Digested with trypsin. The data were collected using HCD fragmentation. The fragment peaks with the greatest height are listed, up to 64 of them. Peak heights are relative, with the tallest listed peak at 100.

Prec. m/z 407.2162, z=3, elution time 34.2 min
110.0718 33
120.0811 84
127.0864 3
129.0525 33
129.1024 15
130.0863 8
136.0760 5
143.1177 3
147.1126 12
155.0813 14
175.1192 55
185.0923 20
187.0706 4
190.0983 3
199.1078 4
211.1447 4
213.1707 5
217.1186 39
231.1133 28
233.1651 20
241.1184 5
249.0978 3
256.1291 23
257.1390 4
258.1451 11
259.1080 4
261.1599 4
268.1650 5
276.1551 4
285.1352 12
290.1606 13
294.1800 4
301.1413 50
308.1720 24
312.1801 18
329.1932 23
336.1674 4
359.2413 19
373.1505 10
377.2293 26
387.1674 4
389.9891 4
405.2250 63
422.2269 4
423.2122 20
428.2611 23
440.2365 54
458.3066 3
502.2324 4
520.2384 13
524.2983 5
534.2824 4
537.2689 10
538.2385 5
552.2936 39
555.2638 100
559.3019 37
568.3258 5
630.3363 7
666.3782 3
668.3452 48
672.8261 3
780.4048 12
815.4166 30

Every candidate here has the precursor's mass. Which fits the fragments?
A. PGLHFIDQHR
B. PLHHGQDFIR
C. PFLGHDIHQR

A

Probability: 99%
Identified fragments: H immonium 110.0718, F immonium 120.0811, a2 127.0864, b2 155.0813, y1 175.1192, int FI-CO 233.1651, int HF-CO 257.1390, int FI 261.1599, b3 268.1650, int HF 285.1352, int GLH 308.1720, y2 312.1801, a4 377.2293, b4 405.2250, y3-H2O 422.2269, y3-NH3 423.2122, y3 440.2365, a5 524.2983, b5-H2O 534.2824, y4-NH3 538.2385, b5 552.2936, y4 555.2638, y5 668.3452, b7 780.4048, y6 815.4166